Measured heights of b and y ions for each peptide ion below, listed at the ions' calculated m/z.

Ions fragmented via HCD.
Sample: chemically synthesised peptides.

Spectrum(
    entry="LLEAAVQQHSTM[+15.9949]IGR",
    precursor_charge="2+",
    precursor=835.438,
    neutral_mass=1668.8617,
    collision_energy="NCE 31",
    x=np.array([175.119, 227.175, 232.140, 356.218, 427.255, 498.292, 586.796, 593.308, 597.361, 657.833, 680.340, 722.354, 778.896, 817.398, 945.457, 1073.516, 1172.584, 1243.621]),
    relInt=np.array([50, 58, 42, 33, 25, 42, 25, 25, 25, 33, 58, 33, 25, 100, 42, 83, 42, 25]),
    ion=["y1", "b2", "y2", "b3", "b4", "b5", "y10++", "y5", "b6", "y12++", "y6", "y13++", "y14++", "y7", "y8", "y9", "y10", "y11"]
)

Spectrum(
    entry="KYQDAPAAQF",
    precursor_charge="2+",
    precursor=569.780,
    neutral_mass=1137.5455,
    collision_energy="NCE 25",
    x=np.array([166.086, 292.166, 294.145, 303.648, 352.174, 365.182, 387.693, 420.224, 423.211, 487.241, 533.272, 535.251, 604.309, 606.288, 703.341, 774.378, 845.415, 973.474]),
    relInt=np.array([43, 2, 28, 1, 24, 7, 30, 8, 48, 11, 27, 9, 3, 50, 4, 100, 85, 35]),
    ion=["y1", "b2", "y2", "b5++", "b6++", "y3", "b7++", "b3", "b8++", "b9++", "y5", "b4", "y6", "b5", "b6", "b7", "b8", "b9"]
)

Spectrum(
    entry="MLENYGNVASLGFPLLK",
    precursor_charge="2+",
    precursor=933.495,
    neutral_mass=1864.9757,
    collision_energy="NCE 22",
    x=np.array([147.113, 245.132, 260.197, 373.281, 374.174, 470.334, 488.217, 617.402, 651.281, 674.424, 689.890, 708.302, 746.912, 787.508, 811.433, 822.345, 867.975, 874.540, 921.413, 945.577, 992.451, 1044.645, 1079.483, 1158.688, 1192.567, 1215.710, 1249.588, 1378.773, 1396.657, 1492.816, 1606.793, 1621.858, 1719.877]),
    relInt=np.array([12, 16, 9, 3, 16, 86, 15, 14, 33, 56, 2, 5, 11, 20, 27, 7, 8, 48, 32, 100, 12, 25, 6, 17, 11, 82, 6, 27, 23, 21, 4, 8, 4]),
    ion=["y1", "b2", "y2", "y3", "b3", "y4", "b4", "y5", "b5", "y6", "y13++", "b6", "y14++", "y7", "y15++", "b7", "y16++", "y8", "b8", "y9", "b9", "y10", "b10", "y11", "b11", "y12", "b12", "y13", "b13", "y14", "b15", "y15", "b16"]
)

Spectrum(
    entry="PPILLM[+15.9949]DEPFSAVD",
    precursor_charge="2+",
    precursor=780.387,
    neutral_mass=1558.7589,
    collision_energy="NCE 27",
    x=np.array([134.045, 233.113, 308.197, 421.281, 534.365, 635.304, 681.400, 796.427, 925.470, 1169.591, 1256.623, 1327.660]),
    relInt=np.array([4, 33, 5, 4, 13, 8, 13, 10, 100, 12, 7, 31]),
    ion=["y1", "y2", "b3", "b4", "b5", "y6", "b6", "b7", "b8", "b10", "b11", "b12"]
)

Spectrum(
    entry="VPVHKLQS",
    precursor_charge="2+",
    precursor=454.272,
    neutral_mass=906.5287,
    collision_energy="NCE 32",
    x=np.array([106.050, 197.128, 234.108, 306.677, 347.193, 356.211, 404.737, 475.287, 612.346, 711.415, 808.468]),
    relInt=np.array([3, 36, 5, 23, 3, 12, 100, 27, 75, 29, 15]),
    ion=["y1", "b2", "y2", "y5++", "y3", "y6++", "y7++", "y4", "y5", "y6", "y7"]
)

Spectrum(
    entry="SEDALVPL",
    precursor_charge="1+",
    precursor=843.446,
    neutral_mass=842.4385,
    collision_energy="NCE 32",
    x=np.array([132.102, 217.082, 229.155, 328.223, 332.109, 403.146, 516.230, 615.298]),
    relInt=np.array([2, 15, 58, 9, 54, 100, 70, 12]),
    ion=["y1", "b2", "y2", "y3", "b3", "b4", "b5", "b6"]
)

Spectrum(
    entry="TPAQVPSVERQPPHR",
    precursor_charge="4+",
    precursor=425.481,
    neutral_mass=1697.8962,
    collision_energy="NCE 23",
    x=np.array([175.119, 199.108, 253.645, 270.145, 340.190, 395.725, 398.203, 401.551, 409.231, 434.574, 460.246, 477.260, 497.272, 500.939, 506.283, 509.781, 533.288, 553.297, 597.317, 601.823, 651.357, 681.357, 715.387, 750.905]),
    relInt=np.array([2, 8, 2, 3, 2, 13, 25, 53, 3, 8, 9, 2, 14, 5, 1, 12, 16, 30, 4, 100, 13, 1, 2, 1]),
    ion=["y1", "b2", "y4++", "b3", "y8+++", "y6++", "b4", "y10+++", "y3", "y11+++", "y7++", "y12+++", "b5", "y13+++", "y4", "y8++", "b10++", "y9++", "b11++", "y10++", "y11++", "b7", "y12++", "y13++"]
)

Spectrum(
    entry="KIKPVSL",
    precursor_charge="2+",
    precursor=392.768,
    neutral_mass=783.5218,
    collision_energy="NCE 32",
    x=np.array([132.102, 219.134, 242.186, 370.281, 415.255, 543.350, 566.402, 653.434, 656.434]),
    relInt=np.array([68, 100, 22, 21, 82, 51, 16, 10, 25]),
    ion=["y1", "y2", "b2", "b3", "y4", "y5", "b5", "b6", "y6"]
)

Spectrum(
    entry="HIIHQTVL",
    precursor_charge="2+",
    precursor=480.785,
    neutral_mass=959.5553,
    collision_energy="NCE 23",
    x=np.array([132.102, 231.170, 251.150, 315.180, 332.218, 364.234, 365.703, 415.238, 460.277, 501.293, 597.336, 629.352, 710.420, 730.399, 823.504, 829.468]),
    relInt=np.array([5, 12, 12, 17, 3, 4, 100, 88, 4, 10, 3, 11, 8, 14, 5, 5]),
    ion=["y1", "y2", "b2", "b5++", "y3", "b3", "b6++", "b7++", "y4", "b4", "y5", "b5", "y6", "b6", "y7", "b7"]
)

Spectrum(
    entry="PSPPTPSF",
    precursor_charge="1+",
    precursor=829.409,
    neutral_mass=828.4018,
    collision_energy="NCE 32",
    x=np.array([185.092, 350.171, 451.219, 480.245, 548.271, 645.324, 732.356]),
    relInt=np.array([2, 16, 2, 6, 4, 100, 3]),
    ion=["b2", "y3", "y4", "b5", "y5", "y6", "y7"]
)

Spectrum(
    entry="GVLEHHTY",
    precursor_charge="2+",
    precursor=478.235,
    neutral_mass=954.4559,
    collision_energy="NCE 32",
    x=np.array([157.097, 182.081, 270.181, 279.127, 283.129, 337.174, 343.648, 387.698, 399.224, 400.190, 420.188, 449.725, 536.283, 557.247, 673.342, 686.289, 774.389, 799.373]),
    relInt=np.array([67, 44, 20, 6, 37, 8, 6, 11, 1, 69, 100, 7, 14, 65, 23, 50, 5, 82]),
    ion=["b2", "y1", "b3", "y4++", "y2", "b6++", "y5++", "b7++", "b4", "y6++", "y3", "y7++", "b5", "y4", "b6", "y5", "b7", "y6"]
)

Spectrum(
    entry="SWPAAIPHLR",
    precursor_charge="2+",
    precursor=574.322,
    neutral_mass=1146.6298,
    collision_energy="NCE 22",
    x=np.array([274.119, 437.767, 513.246, 522.315, 626.330, 635.399, 706.436, 777.473, 874.526]),
    relInt=np.array([12, 100, 1, 10, 2, 2, 3, 2, 19]),
    ion=["b2", "y8++", "b5", "y4", "b6", "y5", "y6", "y7", "y8"]
)

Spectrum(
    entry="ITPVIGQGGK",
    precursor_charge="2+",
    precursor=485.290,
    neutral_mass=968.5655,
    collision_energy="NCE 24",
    x=np.array([215.139, 378.224, 428.748, 446.236, 559.320, 658.388, 755.441]),
    relInt=np.array([14, 100, 4, 3, 7, 2, 20]),
    ion=["b2", "y8++", "y9++", "y5", "y6", "y7", "y8"]
)